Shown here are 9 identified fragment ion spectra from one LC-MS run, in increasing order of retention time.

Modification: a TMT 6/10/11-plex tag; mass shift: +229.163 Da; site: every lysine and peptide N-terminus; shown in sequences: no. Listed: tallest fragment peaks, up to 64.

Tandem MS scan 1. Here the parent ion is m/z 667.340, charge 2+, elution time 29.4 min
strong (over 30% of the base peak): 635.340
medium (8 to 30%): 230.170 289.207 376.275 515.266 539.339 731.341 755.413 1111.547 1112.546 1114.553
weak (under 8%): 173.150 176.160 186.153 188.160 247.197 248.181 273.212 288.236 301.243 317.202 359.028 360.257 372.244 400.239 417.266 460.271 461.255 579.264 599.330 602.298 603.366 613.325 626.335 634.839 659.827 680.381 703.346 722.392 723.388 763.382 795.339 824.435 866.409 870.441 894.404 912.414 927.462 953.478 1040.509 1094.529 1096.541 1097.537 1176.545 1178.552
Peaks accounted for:
230.170: tag ion
289.207: a1
317.202: b1
376.275: y1
400.239: b2-CH4SO
515.266: b3-CH4SO
539.339: y2
579.264: b3
602.298: b4-CH4SO
635.340: prec-CH4SO 2+
731.341: b5-CH4SO
755.413: y4
795.339: b5
870.441: y5
894.404: b6-CH4SO
953.478: y6-CH4SO
Putative peptide: SM[Oxidation]DSEYK
Reliability: very high
Could also be: -
Monoisotopic mass: 1332.6637 Da
Explained intensity: 62%
From protein: Stretchin-Mlck, isoform U (Strn-Mlck, A0A0B4KG35)
Protein's organism: Drosophila melanogaster
Order taken from the database: S4-E5

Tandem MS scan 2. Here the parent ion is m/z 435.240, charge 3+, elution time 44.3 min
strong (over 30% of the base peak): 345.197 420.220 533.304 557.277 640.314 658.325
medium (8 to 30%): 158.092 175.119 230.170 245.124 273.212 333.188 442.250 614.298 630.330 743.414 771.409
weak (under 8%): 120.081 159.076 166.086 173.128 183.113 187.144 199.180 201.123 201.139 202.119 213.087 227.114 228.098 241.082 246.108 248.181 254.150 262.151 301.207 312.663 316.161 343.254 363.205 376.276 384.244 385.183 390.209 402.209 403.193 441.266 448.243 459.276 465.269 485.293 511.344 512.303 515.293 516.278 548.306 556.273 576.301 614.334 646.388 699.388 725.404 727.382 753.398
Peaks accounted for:
158.092: y1-NH3
159.076: SA internal
173.128: IS-CO internal
175.119: y1
183.113: IS-H2O internal
201.123: IS internal
213.087: PD internal
228.098: SAS-H2O internal
230.170: tag ion
245.124: y2-NH3
246.108: SAS internal
262.151: y2
316.161: y3-NH3
333.188: y3
345.197: b1
402.209: y4-H2O
403.193: y4-NH3
420.220: y4
442.250: b2
515.293: y5-H2O
516.278: y5-NH3
533.304: y5
557.277: b3
630.330: a4
640.314: b4-H2O
646.388: y6
658.325: b4
743.414: a5
753.398: b5-H2O
771.409: b5
Putative peptide: DPDTIISASR
Reliability: very high
Could also be: -
Monoisotopic mass: 1302.6982 Da
Explained intensity: 83%
From protein: Small ribosomal subunit protein RACK1 (Rack1, O18640)
Protein's organism: Drosophila melanogaster
Order taken from the database: none

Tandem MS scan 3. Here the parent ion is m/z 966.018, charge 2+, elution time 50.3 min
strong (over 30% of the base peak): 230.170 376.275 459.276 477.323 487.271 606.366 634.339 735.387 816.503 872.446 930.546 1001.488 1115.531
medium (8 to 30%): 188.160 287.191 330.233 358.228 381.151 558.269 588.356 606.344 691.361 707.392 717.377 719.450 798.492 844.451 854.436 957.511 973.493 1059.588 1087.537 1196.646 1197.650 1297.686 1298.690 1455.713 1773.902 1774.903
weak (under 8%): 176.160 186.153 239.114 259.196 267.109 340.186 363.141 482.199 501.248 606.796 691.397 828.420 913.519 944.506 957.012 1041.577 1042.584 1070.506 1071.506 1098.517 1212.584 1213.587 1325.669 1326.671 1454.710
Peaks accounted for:
230.170: tag ion
239.114: TH internal
259.196: a1
267.109: HE internal
287.191: b1
330.233: a2
340.186: PLE internal
358.228: b2
363.141: HEN-H2O internal
376.275: y1
381.151: HEN internal
459.276: a3
477.323: y2
482.199: THEN internal
487.271: b3
501.248: b7 2+
558.269: b8 2+
588.356: y3-H2O
606.344: a4
606.366: y3
606.796: b9 2+
634.339: b4
707.392: a5
717.377: b5-H2O
719.450: y4
735.387: b5
798.492: y5-H2O
816.503: y5
844.451: a6
854.436: b6-H2O
872.446: b6
913.519: y6-NH3
930.546: y6
957.012: prec-H2O 2+
957.511: prec-NH3 2+
973.493: a7
1001.488: b7
1041.577: y7-H2O
1042.584: y7-H2O iso1
1059.588: y7
1087.537: a8
1115.531: b8
1196.646: y8
1197.650: y8 iso1
1212.584: b9
1213.587: b9 iso1
1297.686: y9
1298.690: y9 iso1
1325.669: b10
1326.671: b10 iso1
1454.710: b11
1455.713: b11 iso1
Putative peptide: GAEFTHENPLETK
Reliability: very high
Could also be: -
Monoisotopic mass: 1930.0202 Da
Explained intensity: 93%
Order taken from the database: none

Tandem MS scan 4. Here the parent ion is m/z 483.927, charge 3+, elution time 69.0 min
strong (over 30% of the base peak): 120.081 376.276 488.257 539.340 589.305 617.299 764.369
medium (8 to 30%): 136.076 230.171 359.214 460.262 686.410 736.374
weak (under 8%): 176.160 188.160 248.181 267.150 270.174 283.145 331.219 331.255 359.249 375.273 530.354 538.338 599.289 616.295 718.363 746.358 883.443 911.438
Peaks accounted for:
120.081: immonium F
136.076: immonium Y
230.171: tag ion
270.174: y2 2+
331.219: a1
359.214: b1
359.249: y1-NH3
376.276: y1
460.262: a2
488.257: b2
539.340: y2
589.305: a3
599.289: b3-H2O
617.299: b3
686.410: y3
736.374: a4
746.358: b4-H2O
764.369: b4
883.443: a5
911.438: b5
Putative peptide: EEEFFYK
Reliability: very high
Could also be: -
Monoisotopic mass: 1448.7593 Da
Explained intensity: 96%
Order taken from the database: none

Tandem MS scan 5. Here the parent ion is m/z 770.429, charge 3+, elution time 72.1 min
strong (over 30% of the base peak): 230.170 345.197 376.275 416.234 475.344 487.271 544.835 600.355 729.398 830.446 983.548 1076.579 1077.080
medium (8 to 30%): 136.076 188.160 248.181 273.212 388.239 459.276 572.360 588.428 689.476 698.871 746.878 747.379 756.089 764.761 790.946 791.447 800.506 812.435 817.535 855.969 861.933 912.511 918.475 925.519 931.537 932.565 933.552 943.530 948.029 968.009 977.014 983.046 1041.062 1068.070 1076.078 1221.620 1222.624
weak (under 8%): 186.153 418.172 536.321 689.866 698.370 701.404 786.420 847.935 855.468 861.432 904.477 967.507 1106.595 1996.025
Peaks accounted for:
136.076: immonium Y
230.170: tag ion
345.197: b1
376.275: y1
388.239: a2
416.234: b2
459.276: a3
475.344: y2
487.271: b3
536.321: y7-NH3 2+
544.835: y7 2+
572.360: a4
588.428: y3
600.355: b4
689.476: y4
701.404: a5
729.398: b5
746.878: b11 2+
747.379: b11 2+ iso1
764.761: prec-NH3 3+
790.946: y11 2+
791.447: y11 2+ iso1
800.506: y5-NH3
812.435: b6-H2O
817.535: y5
830.446: b6
855.468: y12 2+
861.432: b13 2+
861.933: b13 2+ iso1
925.519: b7-H2O
932.565: y6
943.530: b7
967.507: b15 2+
983.046: y15 2+
1106.595: b8
1221.620: b9
1222.624: b9 iso1
Putative peptide: DAAIETIYDRDQTIVK
Reliability: very high
Could also be: -
Monoisotopic mass: 2308.2680 Da
Explained intensity: 71%
From protein: Dynactin subunit 1 (DCTN1-p150, P13496)
Protein's organism: Drosophila melanogaster
Order taken from the database: none

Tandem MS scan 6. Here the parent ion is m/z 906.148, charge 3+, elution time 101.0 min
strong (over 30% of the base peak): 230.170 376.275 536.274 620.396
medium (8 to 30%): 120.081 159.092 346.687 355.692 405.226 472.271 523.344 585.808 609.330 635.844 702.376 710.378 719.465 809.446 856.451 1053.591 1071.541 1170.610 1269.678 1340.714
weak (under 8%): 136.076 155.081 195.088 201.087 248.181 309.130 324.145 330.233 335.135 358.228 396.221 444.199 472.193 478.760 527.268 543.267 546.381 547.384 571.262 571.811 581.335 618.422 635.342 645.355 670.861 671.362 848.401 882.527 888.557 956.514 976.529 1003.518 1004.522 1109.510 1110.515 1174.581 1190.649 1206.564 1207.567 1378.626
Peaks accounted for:
120.081: immonium F
136.076: immonium Y
159.092: immonium W
195.088: HG internal
230.170: tag ion
309.130: HGN internal
324.145: WH internal
330.233: a1
335.135: GNY internal
346.687: b4-H2O 2+
355.692: b4 2+
358.228: b1
376.275: y1
396.221: b5-H2O 2+
405.226: b5 2+
472.193: HGNY internal
472.271: b2
478.760: b6 2+
523.344: y2
527.268: b7-H2O 2+
536.274: b7 2+
581.335: a3
585.808: b8 2+
609.330: b3
620.396: y3
635.342: b9 2+
635.844: b9 2+ iso1
670.861: b10 2+
671.362: b10 2+ iso1
710.378: b4
719.465: y4
809.446: b5
882.527: y5
956.514: b6
1053.591: y7
1071.541: b7
1170.610: b8
1190.649: y8
1269.678: b9
1340.714: b10
Putative peptide: QNHTVFDVVAWHGNYVPFK
Reliability: very high
Could also be: -
Monoisotopic mass: 2715.4327 Da
Explained intensity: 81%
From protein: Homogentisate 1,2-dioxygenase (Hgd, Q9VKJ0)
Protein's organism: Drosophila melanogaster
Order taken from the database: G13-N14

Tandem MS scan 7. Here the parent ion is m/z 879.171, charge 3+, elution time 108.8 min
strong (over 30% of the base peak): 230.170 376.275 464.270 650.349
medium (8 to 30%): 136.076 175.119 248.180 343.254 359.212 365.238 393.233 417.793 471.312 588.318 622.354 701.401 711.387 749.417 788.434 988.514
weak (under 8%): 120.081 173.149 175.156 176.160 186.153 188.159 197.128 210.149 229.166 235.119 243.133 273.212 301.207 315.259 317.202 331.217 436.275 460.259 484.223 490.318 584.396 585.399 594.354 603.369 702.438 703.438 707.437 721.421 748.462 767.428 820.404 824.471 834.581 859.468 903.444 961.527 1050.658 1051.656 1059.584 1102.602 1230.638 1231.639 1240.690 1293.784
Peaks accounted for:
230.170: tag ion
331.217: a1
359.212: b1
376.275: y1
417.793: y3 2+
460.259: b2
588.318: b3
701.401: b4
703.438: y8 2+
788.434: b5
834.581: y3
859.468: b6
988.514: b7
1050.658: y5
1051.656: y5 iso1
1230.638: b9
1231.639: b9 iso1
Putative peptide: ETQLSAEIELLETDTKK
Reliability: very high
Could also be: -
Monoisotopic mass: 2634.4936 Da
Explained intensity: 39%
From protein: Adaptor protein complex 2, mu subunit, isoform A (AP-2mu, O62530)
Protein's organism: Drosophila melanogaster
Order taken from the database: I8-E9, L10-E12, T13-D14, T15-K16

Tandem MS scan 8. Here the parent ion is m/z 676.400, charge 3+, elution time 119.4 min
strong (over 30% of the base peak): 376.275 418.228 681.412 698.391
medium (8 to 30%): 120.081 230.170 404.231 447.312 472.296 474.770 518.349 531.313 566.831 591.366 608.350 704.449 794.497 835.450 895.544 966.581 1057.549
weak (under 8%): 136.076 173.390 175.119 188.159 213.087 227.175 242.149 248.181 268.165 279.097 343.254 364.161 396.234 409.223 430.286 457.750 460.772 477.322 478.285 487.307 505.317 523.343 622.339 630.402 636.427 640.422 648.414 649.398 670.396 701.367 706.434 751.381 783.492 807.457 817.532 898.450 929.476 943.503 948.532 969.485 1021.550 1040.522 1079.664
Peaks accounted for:
136.076: immonium Y
227.175: IL internal
230.170: tag ion
343.254: b1
364.161: PEH internal
376.275: y1
409.223: b5-H2O 2+
418.228: b5 2+
430.286: y2-NH3
447.312: y2
472.296: b2
474.770: b6 2+
518.349: y3
531.313: b7 2+
566.831: b8 2+
608.350: b9-H2O 2+
670.396: prec-H2O 3+
681.412: y4
698.391: b4
794.497: y5
807.457: a5
835.450: b5
895.544: y6
948.532: b6
966.581: y7
1079.664: y8
Putative peptide: LEPEHILATLYAAK
Reliability: very high
Could also be: -
Monoisotopic mass: 2026.1869 Da
Explained intensity: 74%
From protein: Lute, isoform D (lute, A0A0B4KGU2)
Protein's organism: Drosophila melanogaster
Order taken from the database: P3-E4

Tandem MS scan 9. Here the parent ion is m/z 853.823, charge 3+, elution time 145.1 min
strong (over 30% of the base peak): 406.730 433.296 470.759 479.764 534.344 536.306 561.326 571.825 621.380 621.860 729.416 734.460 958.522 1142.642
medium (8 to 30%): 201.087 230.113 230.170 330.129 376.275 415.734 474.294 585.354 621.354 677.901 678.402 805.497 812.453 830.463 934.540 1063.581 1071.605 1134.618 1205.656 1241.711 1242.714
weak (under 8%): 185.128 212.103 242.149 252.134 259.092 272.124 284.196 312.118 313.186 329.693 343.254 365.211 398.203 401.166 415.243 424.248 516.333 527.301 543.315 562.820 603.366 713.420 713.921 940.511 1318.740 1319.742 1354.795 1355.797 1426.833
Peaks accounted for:
185.128: LA internal
201.087: AE internal
212.103: TQ-H2O internal
230.113: TQ internal
230.170: tag ion
242.149: QL internal
259.092: EE internal
272.124: AAE internal
284.196: LAV internal
312.118: AEE-H2O internal
313.186: QLA internal
330.129: AEE internal
343.254: b1
376.275: y1
398.203: PATQ internal
401.166: AAEE internal
433.296: y2
474.294: b2
516.333: y3-H2O
534.344: y3
543.315: b3-H2O
561.326: b3
603.366: y4-H2O
621.380: y4
729.416: b5
734.460: y5
805.497: y6
812.453: b6-H2O
830.463: b6
934.540: y7
940.511: b7-H2O
958.522: b7
1063.581: y8
1071.605: b8
1134.618: y9
1142.642: b9
1205.656: y10
1241.711: b10
1242.714: b10 iso1
1318.740: y11
1319.742: y11 iso1
1354.795: b11
1355.797: b11 iso1
Putative peptide: LMSPATQLAVLAAEEALSTGK
Reliability: very high
Could also be: -
Monoisotopic mass: 2558.4395 Da
Explained intensity: 61%
Order taken from the database: P4-A5

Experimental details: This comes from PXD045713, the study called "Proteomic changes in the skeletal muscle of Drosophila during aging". Material from Drosophila melanogaster was analysed. The proteins had been digested by trypsin. Instrument used: Orbitrap Fusion. Fragmentation used: HCD.